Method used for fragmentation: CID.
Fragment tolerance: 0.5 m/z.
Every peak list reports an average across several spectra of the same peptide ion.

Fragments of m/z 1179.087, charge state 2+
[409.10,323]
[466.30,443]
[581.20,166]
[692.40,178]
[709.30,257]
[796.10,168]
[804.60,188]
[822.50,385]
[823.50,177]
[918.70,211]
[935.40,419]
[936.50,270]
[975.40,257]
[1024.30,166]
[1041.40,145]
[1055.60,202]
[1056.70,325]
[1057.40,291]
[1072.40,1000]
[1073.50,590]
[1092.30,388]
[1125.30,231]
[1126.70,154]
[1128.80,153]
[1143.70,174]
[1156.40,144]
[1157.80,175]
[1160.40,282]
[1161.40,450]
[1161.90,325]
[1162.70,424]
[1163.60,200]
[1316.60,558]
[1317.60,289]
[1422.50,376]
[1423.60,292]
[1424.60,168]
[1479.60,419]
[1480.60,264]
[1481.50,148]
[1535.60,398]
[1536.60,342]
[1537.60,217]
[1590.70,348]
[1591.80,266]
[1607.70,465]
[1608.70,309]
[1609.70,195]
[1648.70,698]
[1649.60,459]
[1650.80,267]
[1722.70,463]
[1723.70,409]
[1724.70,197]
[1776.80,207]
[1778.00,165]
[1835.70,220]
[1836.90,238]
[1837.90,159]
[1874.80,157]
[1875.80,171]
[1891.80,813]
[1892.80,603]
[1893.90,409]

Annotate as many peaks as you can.
  1072.40 y(9)
  1891.80 b(15)
  1648.70 b(13)
  1892.80 b(15) isotope
  1073.50 y(9) isotope
  1316.60 y(11)
  1607.70 y(13)
  1722.70 y(14)
  1649.60 b(13) isotope
  466.30 y(4)
  1479.60 y(12)
  935.40 y(8)
  1723.70 y(14) isotope
  1535.60 b(12)
  822.50 y(7)
  1422.50 b(11)
  1590.70 y(13)-NH3
  1536.60 b(12) isotope
  1056.70 y(17)(2+)
  409.10 b(3)
  1608.70 y(13) isotope
  1423.60 b(11) isotope
  1317.60 y(11) isotope
  936.50 y(8) isotope
  1591.80 y(13)-NH3 isotope
  1480.60 y(12) isotope
  709.30 y(6)
  975.40 y(16)(2+)
  1835.70 y(15)
  918.70 y(15)(2+)
  1776.80 b(14)
  1055.60 b(17)(2+)
  804.60 y(13)(2+)
  823.50 y(7) isotope
  1875.80 b(15)-NH3 isotope
  581.20 y(5)
  1024.30 b(8)-NH3
  1778.00 b(14) isotope
  1874.80 b(15)-NH3
  1041.40 b(8)

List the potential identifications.
NMYIIDQYMLHLIQDFATK [very high]